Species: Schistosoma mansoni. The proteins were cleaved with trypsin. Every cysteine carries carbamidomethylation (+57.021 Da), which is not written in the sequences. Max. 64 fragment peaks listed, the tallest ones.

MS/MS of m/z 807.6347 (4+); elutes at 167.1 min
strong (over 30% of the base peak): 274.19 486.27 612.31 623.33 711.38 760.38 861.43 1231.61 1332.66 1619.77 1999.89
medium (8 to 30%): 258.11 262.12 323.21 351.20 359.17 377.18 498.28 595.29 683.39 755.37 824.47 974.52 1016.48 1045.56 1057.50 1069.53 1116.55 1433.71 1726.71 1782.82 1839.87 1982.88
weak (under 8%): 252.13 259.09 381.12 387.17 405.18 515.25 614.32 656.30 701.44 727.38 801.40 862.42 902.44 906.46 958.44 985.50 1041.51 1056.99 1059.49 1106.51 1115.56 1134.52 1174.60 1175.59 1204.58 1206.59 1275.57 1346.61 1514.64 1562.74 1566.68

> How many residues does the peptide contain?
It has 30 residues.

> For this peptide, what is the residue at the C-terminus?
R (arginine).

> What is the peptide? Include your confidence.
EAGFPPGVFNVICGYGETTGEALTHHPDVR
Estimated probability: 99%

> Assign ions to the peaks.
274.19  y(2)
486.27  y(4)
623.33  y(5)
760.38  y(6)
861.43  y(7)
974.52  y(8)
1045.56  y(9)
1174.60  y(10)
1231.61  y(11)
1332.66  y(12)
1433.71  y(13)
1562.74  y(14)
1619.77  y(15)
1782.82  y(16)
1839.87  y(17)
1999.89  y(18)
1056.99  y(19)++
1106.51  y(20)++
258.11  b(3)
405.18  b(4)
656.30  b(7)
755.37  b(8)
902.44  b(9)
1016.48  b(10)
1115.56  b(11)
1982.88  y(18)-NH3
387.17  b(4)-H2O
377.18  a(4)
727.38  a(8)
252.13  int. PPG
262.12  int. FN
351.20  int. PPGV
381.12  int. CGY
612.31  int. PPGVFN
614.32  int. PGVFNV
1057.50  y(19)++ isotope

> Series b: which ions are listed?
b3, b4, b7, b8, b9, b10 and b11.